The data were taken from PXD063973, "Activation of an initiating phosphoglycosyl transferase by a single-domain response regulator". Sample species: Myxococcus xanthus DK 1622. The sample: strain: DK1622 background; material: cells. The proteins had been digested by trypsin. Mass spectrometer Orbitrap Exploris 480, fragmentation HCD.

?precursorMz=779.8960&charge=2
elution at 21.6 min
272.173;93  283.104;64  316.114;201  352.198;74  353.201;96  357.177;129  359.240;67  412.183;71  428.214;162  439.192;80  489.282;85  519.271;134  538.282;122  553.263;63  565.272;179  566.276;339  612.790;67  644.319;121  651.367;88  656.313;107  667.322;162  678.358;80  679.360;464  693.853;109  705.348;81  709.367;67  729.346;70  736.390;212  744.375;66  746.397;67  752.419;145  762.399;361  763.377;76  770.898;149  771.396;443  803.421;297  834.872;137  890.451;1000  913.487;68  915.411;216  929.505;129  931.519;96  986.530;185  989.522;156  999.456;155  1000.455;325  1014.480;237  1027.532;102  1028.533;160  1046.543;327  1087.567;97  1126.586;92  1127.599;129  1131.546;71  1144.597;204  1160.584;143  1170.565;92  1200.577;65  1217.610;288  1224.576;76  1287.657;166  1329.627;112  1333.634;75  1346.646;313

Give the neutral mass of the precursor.
By the relation M = (m/z − 1.00728) × 2, M is 1557.777 Da.

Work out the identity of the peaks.
359.240: y3 | 519.271: y4 | 746.397: y6 | 803.421: y7 | 890.451: y8 | 989.522: y9 | 1046.543: y10 | 1160.584: y11 | 1217.610: y12 | 1346.646: y13 | 1200.577: b12 | 1028.533: y10-18 | 1329.627: y13-17 | 553.263: b6-17 | 770.898: precursor-18^2+ | 771.396: precursor-17^2+

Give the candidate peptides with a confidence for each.
#1 VIEGNGVSGNLC(cam)LAR	0.90

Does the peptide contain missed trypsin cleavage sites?
Zero missed sites.

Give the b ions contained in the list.
b12.

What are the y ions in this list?
y3, y4, y6, y7, y8, y9, y10, y11, y12 and y13.

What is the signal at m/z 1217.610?
m/z 1217.610, ion y12, the last 12 residues (GNGVSGNLCLAR), charge 1+.